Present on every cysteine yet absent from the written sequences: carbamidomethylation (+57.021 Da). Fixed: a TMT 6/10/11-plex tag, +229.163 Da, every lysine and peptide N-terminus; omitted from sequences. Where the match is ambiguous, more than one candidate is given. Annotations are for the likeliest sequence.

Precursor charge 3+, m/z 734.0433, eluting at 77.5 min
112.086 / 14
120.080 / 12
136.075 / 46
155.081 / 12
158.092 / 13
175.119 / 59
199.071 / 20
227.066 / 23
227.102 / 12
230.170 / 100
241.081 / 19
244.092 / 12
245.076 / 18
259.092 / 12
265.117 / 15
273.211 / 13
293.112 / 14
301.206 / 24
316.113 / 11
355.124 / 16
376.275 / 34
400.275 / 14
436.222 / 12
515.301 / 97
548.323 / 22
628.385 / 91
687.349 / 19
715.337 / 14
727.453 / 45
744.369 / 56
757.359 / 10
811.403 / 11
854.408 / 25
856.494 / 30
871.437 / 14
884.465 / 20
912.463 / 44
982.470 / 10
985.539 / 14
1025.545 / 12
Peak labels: [(175.119, "y1 +R"), (871.437, "y7"), (436.222, "y7++"), (301.206, "b1 +A"), (400.275, "b2 +V"), (515.301, "b3 +D"), (628.385, "b4 +L"), (727.453, "b5 +V"), (856.494, "b6 +E"), (985.539, "b7 +E"), (158.092, "y1-NH3"), (757.359, "y6-NH3"), (854.408, "y7-NH3"), (982.470, "y9-NH3"), (273.211, "a1"), (155.081, "int(PG)"), (241.081, "int(EE-H2O)"), (259.092, "int(EE)"), (316.113, "int(GEE)"), (112.086, "immonium R-NH3"), (230.170, "whole tag")]
What it could be: {"AVDLVEEESGAPGEEQRR": 0.99}
Modifications: only the fixed ones; Molecular formula: C88[13C]4H151N26[15N]O35; Monoisotopic mass: 2199.0970 Da; Mass error: +5.0 ppm; Share of listed intensity explained: 60%; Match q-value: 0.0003; Protein: Pre-mRNA-splicing factor ATP-dependent RNA helicase DHX16 (DHX16, O60231); Protein positions: 311-328; Measured neutral mass: 2199.108 Da; Order not fixed by the main ion series: E8-A11, P12-R17

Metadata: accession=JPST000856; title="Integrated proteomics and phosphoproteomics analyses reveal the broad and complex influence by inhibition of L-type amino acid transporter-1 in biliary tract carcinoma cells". The sample originates from Homo sapiens. Sample details: strain: KKU-100; material: biliary tract cancer cells; extract: whole proteome. Cleaved with trypsin. What were the spectra measured on? Q Exactive.